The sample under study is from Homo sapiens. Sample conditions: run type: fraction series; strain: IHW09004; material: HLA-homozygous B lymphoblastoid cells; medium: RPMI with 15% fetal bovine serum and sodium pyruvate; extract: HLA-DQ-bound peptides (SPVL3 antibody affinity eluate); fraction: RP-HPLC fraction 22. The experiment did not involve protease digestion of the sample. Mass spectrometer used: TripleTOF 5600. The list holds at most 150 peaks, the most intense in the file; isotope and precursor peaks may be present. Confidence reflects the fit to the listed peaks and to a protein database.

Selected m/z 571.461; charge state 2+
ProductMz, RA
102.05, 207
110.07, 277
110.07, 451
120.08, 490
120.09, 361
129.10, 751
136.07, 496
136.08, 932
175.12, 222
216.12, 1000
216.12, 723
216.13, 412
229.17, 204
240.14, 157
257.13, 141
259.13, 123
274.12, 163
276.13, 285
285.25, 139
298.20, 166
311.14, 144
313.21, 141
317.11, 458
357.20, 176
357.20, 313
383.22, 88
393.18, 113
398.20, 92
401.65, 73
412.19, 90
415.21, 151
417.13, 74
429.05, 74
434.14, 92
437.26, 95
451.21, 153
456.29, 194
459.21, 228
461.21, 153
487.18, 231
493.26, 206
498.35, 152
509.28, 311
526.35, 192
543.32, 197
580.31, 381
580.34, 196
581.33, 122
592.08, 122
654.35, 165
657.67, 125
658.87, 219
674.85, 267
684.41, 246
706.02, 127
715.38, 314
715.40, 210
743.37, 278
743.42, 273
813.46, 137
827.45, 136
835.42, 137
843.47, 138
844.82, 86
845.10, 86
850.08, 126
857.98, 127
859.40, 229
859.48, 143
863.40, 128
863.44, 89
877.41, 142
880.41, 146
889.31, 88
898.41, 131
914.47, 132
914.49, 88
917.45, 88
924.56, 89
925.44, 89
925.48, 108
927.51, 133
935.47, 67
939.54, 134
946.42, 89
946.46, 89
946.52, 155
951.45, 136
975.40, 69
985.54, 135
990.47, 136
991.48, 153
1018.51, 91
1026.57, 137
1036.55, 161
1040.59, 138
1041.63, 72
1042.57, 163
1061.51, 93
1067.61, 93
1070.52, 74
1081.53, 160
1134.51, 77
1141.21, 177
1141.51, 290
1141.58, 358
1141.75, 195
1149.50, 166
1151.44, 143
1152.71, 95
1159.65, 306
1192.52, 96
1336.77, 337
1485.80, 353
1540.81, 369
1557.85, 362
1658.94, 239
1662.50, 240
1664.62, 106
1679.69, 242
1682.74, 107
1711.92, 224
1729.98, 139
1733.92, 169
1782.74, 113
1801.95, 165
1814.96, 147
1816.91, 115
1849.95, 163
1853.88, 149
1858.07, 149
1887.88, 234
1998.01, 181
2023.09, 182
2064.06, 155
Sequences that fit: not identified
Measured neutral mass: 1140.907 Da